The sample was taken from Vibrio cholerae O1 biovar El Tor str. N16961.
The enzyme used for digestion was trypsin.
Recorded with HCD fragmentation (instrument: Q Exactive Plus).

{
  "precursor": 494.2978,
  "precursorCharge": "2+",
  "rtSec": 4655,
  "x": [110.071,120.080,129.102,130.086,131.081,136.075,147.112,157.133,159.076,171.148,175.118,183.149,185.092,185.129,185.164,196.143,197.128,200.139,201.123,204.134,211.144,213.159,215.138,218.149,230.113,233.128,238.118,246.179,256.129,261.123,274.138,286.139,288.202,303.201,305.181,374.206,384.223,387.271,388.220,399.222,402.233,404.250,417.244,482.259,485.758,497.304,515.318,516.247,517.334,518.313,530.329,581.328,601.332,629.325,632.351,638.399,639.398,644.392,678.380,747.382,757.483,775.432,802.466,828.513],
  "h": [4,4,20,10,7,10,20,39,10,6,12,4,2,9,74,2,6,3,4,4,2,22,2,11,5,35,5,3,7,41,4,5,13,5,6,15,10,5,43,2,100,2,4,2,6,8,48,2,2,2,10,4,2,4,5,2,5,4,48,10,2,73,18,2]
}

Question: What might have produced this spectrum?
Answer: VLPYLPSAK - near certain

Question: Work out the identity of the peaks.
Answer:
mz,ion
129.102,y1-H2O
130.086,y1-NH3
131.081,int. SA-CO
136.075,imm. Y
147.112,y1
159.076,int. SA
183.149,int. LP-CO
185.092,int. PS
185.164,a2
200.139,y2-H2O
201.123,y2-NH3
211.144,int. LP
213.159,b2
218.149,y2
233.128,int. PY-CO
238.118,int. PSA-H2O
256.129,int. PSA
261.123,int. PY
305.181,y3
374.206,int. LPY
384.223,y4-H2O
388.220,y7^2
402.233,y4
497.304,y5-H2O
515.318,y5
629.325,int. PYLPSA
678.380,y6
775.432,y7

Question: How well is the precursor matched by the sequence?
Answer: The calculated m/z comes out at 494.2973, for an error of +1.0 ppm.

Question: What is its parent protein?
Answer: DUF2987 domain-containing protein (VC_1431, Q9KS30), residues 210 to 218.

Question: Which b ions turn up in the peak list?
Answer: b2.